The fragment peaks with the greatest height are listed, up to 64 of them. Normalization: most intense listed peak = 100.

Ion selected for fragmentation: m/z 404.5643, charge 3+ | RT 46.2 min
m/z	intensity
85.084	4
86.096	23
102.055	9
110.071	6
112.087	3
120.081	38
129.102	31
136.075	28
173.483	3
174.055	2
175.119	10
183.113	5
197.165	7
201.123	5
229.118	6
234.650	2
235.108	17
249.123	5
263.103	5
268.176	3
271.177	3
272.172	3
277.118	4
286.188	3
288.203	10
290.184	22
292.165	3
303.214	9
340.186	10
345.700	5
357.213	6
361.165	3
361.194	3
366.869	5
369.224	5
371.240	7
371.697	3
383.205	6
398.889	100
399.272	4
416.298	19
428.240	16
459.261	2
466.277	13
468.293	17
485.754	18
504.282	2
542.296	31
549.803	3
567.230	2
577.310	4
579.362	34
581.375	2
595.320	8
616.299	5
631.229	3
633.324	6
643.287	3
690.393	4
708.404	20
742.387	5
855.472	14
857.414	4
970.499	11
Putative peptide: KLDFEYKRL (0.99)
Mods: none
Molecular formula: C57H90N14O15
Precursor mass error: +0.1 ppm
Intensity explained: 73%
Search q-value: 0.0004
From protein: Protein Hook homolog 3 (HOOK3, Q86VS8)
Protein's organism: Homo sapiens
Measured neutral mass: 1210.671 Da
Peak assignments: prec-17^3 (398.889); Imm-F (120.081); y4 (579.362); y8^2 (542.296); Imm-Y (136.075); Imm-L/I (86.096); y4^2 (290.184); y5 (708.404); y3 (416.298); y7^2 (485.754); int DF-28 (235.108); y6^2 (428.240); y6 (855.472); y7 (970.499); y2 (288.203); b3-17 (340.186); Imm-E (102.055); b5 (633.324); int LD (229.118); b3 (357.213); int LD-28 (201.123); int DF (263.103); b5-17 (616.299); y5-18^2 (345.700); int FE-28 (249.123); int FE (277.118); y5-18 (690.393); int EYKR (577.310); y3-17 (399.272); y2-17 (271.177); int YK (292.165); Imm-R-17 (112.087); b4 (504.282)

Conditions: The sample originates from Homo sapiens. The sample: run type: fraction series; strain: SK-N-MC expressing HLA-A*02:01; material: cells; health: Ewing sarcoma; treatment: interferon gamma; dose: 100 IU/mL; time: 24 h; extract: HLA class I peptides (bb7.2 immunoprecipitation); fraction: 10. Protease digestion: not performed. Measured on Orbitrap Fusion (HCD).